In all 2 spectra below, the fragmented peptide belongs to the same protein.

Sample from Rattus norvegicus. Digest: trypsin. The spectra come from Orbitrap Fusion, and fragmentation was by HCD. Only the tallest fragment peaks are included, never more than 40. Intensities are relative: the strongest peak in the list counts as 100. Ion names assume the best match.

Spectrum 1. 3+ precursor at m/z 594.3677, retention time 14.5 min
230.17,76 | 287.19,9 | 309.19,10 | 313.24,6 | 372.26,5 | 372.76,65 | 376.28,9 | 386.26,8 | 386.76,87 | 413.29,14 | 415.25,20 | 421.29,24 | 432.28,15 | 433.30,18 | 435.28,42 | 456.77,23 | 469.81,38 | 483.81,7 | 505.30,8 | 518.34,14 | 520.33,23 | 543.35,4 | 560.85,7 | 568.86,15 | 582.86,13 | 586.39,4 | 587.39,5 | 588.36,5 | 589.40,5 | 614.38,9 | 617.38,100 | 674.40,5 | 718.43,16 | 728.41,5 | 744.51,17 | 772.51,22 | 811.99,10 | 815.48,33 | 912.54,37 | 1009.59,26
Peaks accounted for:
| m/z | ion |
|---|---|
| 376.28 | y(1) |
| 433.30 | y(2) |
| 520.33 | y(3) |
| 617.38 | y(4) |
| 309.19 | y(4) 2+ |
| 718.43 | y(5) |
| 815.48 | y(6) |
| 912.54 | y(7) |
| 456.77 | y(7) 2+ |
| 1009.59 | y(8) |
| 505.30 | y(8) 2+ |
| 287.19 | b(1) |
| 415.25 | b(2) |
| 772.51 | b(3) |
| 386.76 | b(3) 2+ |
| 435.28 | b(4) 2+ |
| 483.81 | b(5) 2+ |
| 582.86 | b(7) 2+ |
| 744.51 | a(3) |
| 588.36 | prec-H2O 3+ |
| 230.17 | cleaved tag |
Call: (tmt)-GQK(tmt)PPPTPSGK(tmt)
Assignment confidence: 99%

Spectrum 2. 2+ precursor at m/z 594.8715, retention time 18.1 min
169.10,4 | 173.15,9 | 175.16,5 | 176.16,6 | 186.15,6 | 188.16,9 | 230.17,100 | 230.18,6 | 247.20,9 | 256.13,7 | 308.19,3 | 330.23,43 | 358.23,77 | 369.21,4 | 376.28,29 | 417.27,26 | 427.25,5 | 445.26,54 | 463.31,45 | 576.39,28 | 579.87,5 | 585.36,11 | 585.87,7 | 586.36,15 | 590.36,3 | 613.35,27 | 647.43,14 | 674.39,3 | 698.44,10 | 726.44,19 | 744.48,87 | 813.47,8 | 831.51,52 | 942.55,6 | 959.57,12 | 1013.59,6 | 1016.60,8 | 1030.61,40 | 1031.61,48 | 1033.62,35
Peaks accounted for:
| m/z | ion |
|---|---|
| 376.28 | y(1) |
| 463.31 | y(2) |
| 576.39 | y(3) |
| 647.43 | y(4) |
| 744.48 | y(5) |
| 831.51 | y(6) |
| 358.23 | b(1) |
| 445.26 | b(2) |
| 613.35 | b(4) |
| 726.44 | b(5) |
| 813.47 | b(6) |
| 427.25 | b(2)-H2O |
| 330.23 | a(1) |
| 417.27 | a(2) |
| 585.36 | a(4) |
| 698.44 | a(5) |
| 585.87 | prec-H2O 2+ |
| 586.36 | prec-NH3 2+ |
| 169.10 | internal-PA |
| 256.13 | internal-SPA |
| 369.21 | internal-SPAL |
| 230.17 | cleaved tag |
Call: (tmt)-QSPALSK(tmt)
Assignment confidence: 99%

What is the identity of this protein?
FERM, ARHGEF and pleckstrin domain-containing protein 1 (Farp1, F1LYQ8).

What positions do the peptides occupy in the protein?
GQKPPPTPSGK (28-38), QSPALSK (426-432).

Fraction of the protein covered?
Out of 1049 residues, 18; that is 2%.